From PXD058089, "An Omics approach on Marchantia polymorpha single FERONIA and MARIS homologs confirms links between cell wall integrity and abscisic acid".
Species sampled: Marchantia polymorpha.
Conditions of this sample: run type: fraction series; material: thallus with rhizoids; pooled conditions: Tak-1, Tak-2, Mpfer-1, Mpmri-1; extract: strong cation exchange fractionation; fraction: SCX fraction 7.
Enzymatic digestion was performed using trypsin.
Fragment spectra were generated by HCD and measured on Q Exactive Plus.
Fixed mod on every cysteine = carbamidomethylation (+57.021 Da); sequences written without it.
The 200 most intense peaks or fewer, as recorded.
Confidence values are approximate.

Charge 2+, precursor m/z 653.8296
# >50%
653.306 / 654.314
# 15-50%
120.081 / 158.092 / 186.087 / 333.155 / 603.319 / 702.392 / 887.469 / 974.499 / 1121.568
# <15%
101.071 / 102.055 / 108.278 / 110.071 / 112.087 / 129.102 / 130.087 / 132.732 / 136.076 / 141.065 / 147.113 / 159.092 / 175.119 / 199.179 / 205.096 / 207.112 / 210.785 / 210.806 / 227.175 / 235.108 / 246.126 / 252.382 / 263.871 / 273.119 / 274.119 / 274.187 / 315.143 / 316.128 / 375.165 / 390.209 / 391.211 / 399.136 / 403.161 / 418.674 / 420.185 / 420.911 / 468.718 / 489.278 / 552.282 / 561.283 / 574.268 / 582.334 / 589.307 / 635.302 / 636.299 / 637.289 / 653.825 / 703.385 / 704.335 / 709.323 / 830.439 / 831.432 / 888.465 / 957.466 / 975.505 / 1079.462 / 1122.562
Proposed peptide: NAFSGQVNSQVR
Probability correct: 99%
Modifications: none
Calculated monoisotopic mass: 1305.6426 Da
Error: +1.6 ppm
Matched intensity: 56%
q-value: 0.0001
Measured neutral mass: 1305.645 Da
Order taken from the database: N1-A2, S9-Q10
Assignments: 175.119 [y1] | 274.187 [y2] | 489.278 [y4] | 603.319 [y5] | 702.392 [y6] | 830.439 [y7] | 887.469 [y8] | 974.499 [y9] | 1121.568 [y10] | 561.283 [y10^2] | 186.087 [b2] | 333.155 [b3] | 420.185 [b4] | 704.335 [b7] | 957.466 [y9-NH3] | 552.282 [y10-H2O^2] | 315.143 [b3-H2O] | 316.128 [b3-NH3] | 403.161 [b4-NH3] | 158.092 [a2] | 653.825 [prec^2] | 207.112 [int(FS-CO)] | 235.108 [int(FS)] | 273.119 [int(SGQ)] | 101.071 [imm. Q] | 112.087 [imm. R-NH3] | 120.081 [imm. F] | 888.465 [y8 isotope] | 975.505 [y9 isotope] | 1122.562 [y10 isotope]